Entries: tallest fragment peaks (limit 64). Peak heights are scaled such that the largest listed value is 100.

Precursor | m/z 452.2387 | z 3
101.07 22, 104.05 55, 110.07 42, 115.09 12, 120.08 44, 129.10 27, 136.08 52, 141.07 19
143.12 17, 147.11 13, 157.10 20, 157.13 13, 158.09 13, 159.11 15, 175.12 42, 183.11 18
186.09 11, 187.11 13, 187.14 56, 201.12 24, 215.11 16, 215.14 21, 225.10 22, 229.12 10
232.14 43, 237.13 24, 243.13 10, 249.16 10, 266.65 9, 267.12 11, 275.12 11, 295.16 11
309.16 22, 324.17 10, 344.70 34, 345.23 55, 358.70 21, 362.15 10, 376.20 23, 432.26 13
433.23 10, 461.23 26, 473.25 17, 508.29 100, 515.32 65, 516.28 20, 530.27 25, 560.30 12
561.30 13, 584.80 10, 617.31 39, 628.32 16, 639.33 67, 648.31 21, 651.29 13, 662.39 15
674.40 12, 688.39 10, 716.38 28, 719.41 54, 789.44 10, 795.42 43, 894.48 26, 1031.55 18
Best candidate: VSHHVGVMYLGR
Confidence in the match: 99%
Modifications: none
Elemental formula: C60H95N19O15S
Theoretical neutral mass: 1353.6976 Da
Mass error: -2.4 ppm
Intensity explained: 58%
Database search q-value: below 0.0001
Source protein: Glutathione import ATP-binding protein GsiA (Pden_0609, A1AZM7)
Residues: 520-531
Protein's organism: Paracoccus denitrificans
Precursor neutral mass: 1353.694 Da
Ions assigned: 104.05 imm(M); 110.07 imm(H); 129.10 VG-CO internal; 136.08 imm(Y); 157.10 VG internal; 158.09 y1-NH3; 159.11 a2; 175.12 y1; 187.11 b2; 215.11 y2-NH3; 225.10 SH internal; 232.14 y2; 275.12 HH internal; 309.16 b6++; 324.17 b3; 345.23 y3; 358.70 b7++; 362.15 SHH internal; 433.23 a4; 461.23 b4; 508.29 y4; 516.28 y9++; 560.30 b5; 584.80 y10++; 617.31 b6; 628.32 y11++; 639.33 y5; 688.39 a7; 716.38 b7; 795.42 y7; 894.48 y8; 1031.55 y9

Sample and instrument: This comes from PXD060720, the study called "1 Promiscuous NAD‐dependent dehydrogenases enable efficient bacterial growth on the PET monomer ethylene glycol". The sample derives from Paracoccus denitrificans SD1. Sample conditions: material: cells. Enzyme used for proteolysis: trypsin. Precursors were fragmented using HCD; instrument: Orbitrap Exploris 480.